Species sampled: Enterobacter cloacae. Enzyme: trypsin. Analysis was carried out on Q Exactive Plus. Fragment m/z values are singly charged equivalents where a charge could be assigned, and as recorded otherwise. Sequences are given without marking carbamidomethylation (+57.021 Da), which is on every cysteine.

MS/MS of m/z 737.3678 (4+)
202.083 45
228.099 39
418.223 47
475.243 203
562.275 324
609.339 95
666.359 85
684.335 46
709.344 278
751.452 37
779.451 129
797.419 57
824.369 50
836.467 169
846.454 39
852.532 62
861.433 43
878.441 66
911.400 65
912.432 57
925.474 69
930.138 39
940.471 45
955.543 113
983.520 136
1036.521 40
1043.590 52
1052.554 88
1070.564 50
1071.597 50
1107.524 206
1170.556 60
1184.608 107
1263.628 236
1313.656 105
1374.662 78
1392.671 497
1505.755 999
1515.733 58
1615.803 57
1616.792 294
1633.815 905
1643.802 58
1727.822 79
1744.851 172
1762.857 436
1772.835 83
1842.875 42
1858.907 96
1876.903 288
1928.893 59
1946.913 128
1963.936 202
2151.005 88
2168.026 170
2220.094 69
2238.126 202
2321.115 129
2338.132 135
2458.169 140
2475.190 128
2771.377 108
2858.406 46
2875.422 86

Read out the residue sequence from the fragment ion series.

The precursor ion (m/z 737.3678, charge 4+) has a neutral mass of 2945.442 Da.

y fragments, read from the C-terminus, starting with one water and one proton (19.018):
y? 418.223: +399.205 = a gap, left open
y? 475.243: +57.020 = G
y? 562.275: +87.032 = S
y? 709.344: +147.069 = F
y? 824.369: +115.025 = D
y? 911.400: +87.031 = S
y? 1107.524: +196.124 = possibly P + V
y? 1263.628: +156.104 = R
y? 1392.671: +129.043 = E
y? 1505.755: +113.084 = L/I
y? 1633.815: +128.060 = Q
y? 1762.857: +129.042 = E
y? 1876.903: +114.046 = N
y? 1963.936: +87.033 = S
y? 2168.026: +204.090 = possibly F + G
y? 2338.132: +170.106 = possibly A + V, or G + L/I
y? 2475.190: +137.058 = H
y? 2875.422: +400.232 = a gap, left open
How far from the last y ion to MH+? 71.03 = A

We read the b series from the N-terminus, starting from a proton (1.007):
b? 609.339: +608.332 = a gap, left open
b? 666.359: +57.020 = G
b? 779.451: +113.092 = L/I
b? 836.467: +57.016 = G
b? 1070.564: +234.097 = possibly A + Y, or F + S, or H + P
b? 1184.608: +114.044 = N
b? 1313.656: +129.048 = E
b? 2238.126: +924.470 = a gap, left open

Given the precursor mass, the b ion at 836.467 and the y ion at 1963.936 break bonds that are 147.05 apart: F

These singly charged ions give only part of the sequence: A<400.232>HGLGFSNEQLER<196.124>SDFSG<399.205>. I and L are not distinguished.

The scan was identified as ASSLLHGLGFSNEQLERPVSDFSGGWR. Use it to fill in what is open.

SSLL weighs 400.232, for the gap of 400.232.
PV weighs 196.121, for the gap of 196.124.
GWR weighs 399.202, for the gap of 399.205.
Whole peptide: calculated 2945.442 Da, measured 2945.442.

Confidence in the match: very high
Annotated peaks: 202.083 SN internal, 228.099 b3-H2O, 418.223 y3, 475.243 y4, 562.275 y5, 609.339 b6, 666.359 b7, 709.344 y6, 751.452 a8, 779.451 b8, 824.369 y7, 836.467 b9, 911.400 y8, 930.138 y25+++, 1052.554 b11-H2O, 1070.564 b11, 1107.524 y10, 1184.608 b12, 1263.628 y11, 1313.656 b13, 1374.662 y12-H2O, 1392.671 y12, 1505.755 y13, 1615.803 y14-H2O, 1616.792 y14-NH3, 1633.815 y14, 1744.851 y15-H2O, 1762.857 y15, 1876.903 y16, 1946.913 y17-NH3, 1963.936 y17, 2151.005 y19-NH3, 2168.026 y19, 2220.094 b21-H2O, 2238.126 b21, 2321.115 y21-NH3, 2338.132 y21, 2458.169 y22-NH3, 2475.190 y22, 2771.377 y25-NH3, 2858.406 y26-NH3, 2875.422 y26